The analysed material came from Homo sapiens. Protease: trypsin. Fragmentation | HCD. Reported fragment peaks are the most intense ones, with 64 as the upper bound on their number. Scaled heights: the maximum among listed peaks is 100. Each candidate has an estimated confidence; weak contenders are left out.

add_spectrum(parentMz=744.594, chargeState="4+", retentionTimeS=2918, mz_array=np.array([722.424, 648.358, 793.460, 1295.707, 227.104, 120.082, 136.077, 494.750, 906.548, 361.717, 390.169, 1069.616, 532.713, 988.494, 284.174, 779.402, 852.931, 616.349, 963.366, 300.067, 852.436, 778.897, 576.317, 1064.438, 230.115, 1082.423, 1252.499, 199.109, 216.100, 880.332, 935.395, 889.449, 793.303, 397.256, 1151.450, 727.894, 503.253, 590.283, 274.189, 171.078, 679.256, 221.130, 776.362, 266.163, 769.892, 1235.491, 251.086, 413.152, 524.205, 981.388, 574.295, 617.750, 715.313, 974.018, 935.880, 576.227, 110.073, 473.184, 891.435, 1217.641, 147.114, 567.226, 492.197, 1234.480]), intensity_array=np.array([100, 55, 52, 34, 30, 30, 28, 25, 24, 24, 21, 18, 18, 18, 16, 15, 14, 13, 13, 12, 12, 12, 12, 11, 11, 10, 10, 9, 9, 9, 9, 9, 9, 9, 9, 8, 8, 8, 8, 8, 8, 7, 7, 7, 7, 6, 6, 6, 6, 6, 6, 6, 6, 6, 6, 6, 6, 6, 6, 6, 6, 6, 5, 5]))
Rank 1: EN[Deamidated]IEHNSTTSTFC[Carbamidomethyl]GTPEYLAPEVLHK
Reliability: toss-up, 50%
Other possibilities: ENIEHN[Deamidated]STTSTFC[Carbamidomethyl]GTPEYLAPEVLHK (long shot, 30%); ENIEHNSTTSTFC[Carbamidomethyl]GTPEYLAPEVLHK at M+1 (long shot, 10%)
Source protein: Serine/threonine-protein kinase Sgk1 (SGK1, O00141)
Assigned peaks (first sequence):
immonium H	110.07
immonium F	120.08
immonium Y	136.08
y1	147.11
int(TP)	199.11
int(PE)	227.10
y2-H2O	266.16
y2	284.17
y6²⁺	361.72
int(PEY)	390.17
y3	397.26
int(PEYL)	503.25
int(PEYLA)	574.30
int(PEVLH)	576.32
y11²⁺	648.36
y6	722.42
y7	793.46
y8	906.55
y9	1069.62
y11	1295.71